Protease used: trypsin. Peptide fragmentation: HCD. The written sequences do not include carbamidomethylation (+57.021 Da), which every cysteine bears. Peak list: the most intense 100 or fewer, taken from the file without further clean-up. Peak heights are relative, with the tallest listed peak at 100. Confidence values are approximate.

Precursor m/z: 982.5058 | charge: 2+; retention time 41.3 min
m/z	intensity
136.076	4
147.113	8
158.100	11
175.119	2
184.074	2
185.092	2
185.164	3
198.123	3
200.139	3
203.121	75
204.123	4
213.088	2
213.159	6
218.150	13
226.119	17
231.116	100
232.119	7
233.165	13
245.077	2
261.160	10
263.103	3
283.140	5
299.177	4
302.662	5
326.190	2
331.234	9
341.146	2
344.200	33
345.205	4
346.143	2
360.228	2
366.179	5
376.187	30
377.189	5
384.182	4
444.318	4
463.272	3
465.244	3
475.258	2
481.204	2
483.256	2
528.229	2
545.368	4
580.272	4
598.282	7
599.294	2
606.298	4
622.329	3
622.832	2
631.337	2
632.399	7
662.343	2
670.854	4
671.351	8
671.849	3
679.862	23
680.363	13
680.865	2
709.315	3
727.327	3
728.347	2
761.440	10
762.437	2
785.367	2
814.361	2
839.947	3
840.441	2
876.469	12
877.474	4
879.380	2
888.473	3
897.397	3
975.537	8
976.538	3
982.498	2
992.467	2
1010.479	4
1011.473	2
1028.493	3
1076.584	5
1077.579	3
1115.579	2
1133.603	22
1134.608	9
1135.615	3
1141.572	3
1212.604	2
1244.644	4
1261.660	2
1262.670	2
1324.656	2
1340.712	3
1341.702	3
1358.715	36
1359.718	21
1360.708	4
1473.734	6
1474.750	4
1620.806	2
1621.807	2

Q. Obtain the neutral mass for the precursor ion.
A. 1962.997 Da. Working: subtract the proton mass 1.00728 from the m/z, then multiply by 2.

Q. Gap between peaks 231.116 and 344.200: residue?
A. The gap comes to 113.084. The residue that fits is leucine or isoleucine (L/I), residue mass 113.084.

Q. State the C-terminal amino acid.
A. Lysine, K.

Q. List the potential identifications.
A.
1. MVLFDPQGTVDESTLLAK - confident, 99%

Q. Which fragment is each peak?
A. 231.116 b2; 203.121 a2; 1358.715 y13; 344.200 b3; 376.187 internal-LFD; 679.862 y13 2+; 1133.603 y11; 1359.718 y13 isotope; 226.119 internal-PQ; 233.165 internal-LF-CO; 680.363 y13 2+ isotope; 218.150 y2; 876.469 y8; 261.160 internal-LF; 761.440 y7; 1134.608 y11 isotope; 331.234 y3; 975.537 y9; 671.351 y13-NH3 2+; 147.113 y1; 232.119 b2 isotope; 632.399 y6; 598.282 internal-PQGTVD; 1473.734 y14; 213.159 internal-VL; 377.189 internal-LFD isotope; 283.140 internal-PQG; 1076.584 y10; 606.298 b5; 444.318 y4; 1244.644 y12-NH3; 670.854 y13-H2O 2+; 204.123 a2 isotope; 345.205 b3 isotope; 545.368 y5; 877.474 y8 isotope; 198.123 internal-PQ-CO; 263.103 internal-FD; 185.164 internal-VL-CO; 1340.712 y13-H2O; 976.538 y9 isotope; 622.329 y12-H2O 2+; 200.139 y2-H2O; 1077.579 y10 isotope; 1135.615 y11 2nd isotope; 671.849 y13-NH3 2+ isotope; 762.437 y7 isotope; 1621.807 y15 isotope; 475.258 internal-VLFD; 1261.660 y12; 483.256 internal-PQGTV; 185.092 internal-DP-CO; 680.865 y13 2+ 2nd isotope; 341.146 internal-DPQ; 245.077 internal-DE; 1620.806 y15; 622.832 y12-H2O 2+ isotope; 326.190 b3-H2O; 360.228 internal-VLF; 1262.670 y12 isotope; 213.088 internal-DP; 631.337 y12 2+

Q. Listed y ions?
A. y1, y2, y3, y4, y5, y6, y7, y8, y9, y10, y11, y12, y13, y14 and y15.

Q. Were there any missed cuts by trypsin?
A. Zero.

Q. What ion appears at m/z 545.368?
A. m/z 545.368 is due to y5, that is, the last 5 residues (TLLAK), charge 1+.

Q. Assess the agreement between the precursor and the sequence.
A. Expected m/z 982.5059; deviation -0.1 ppm.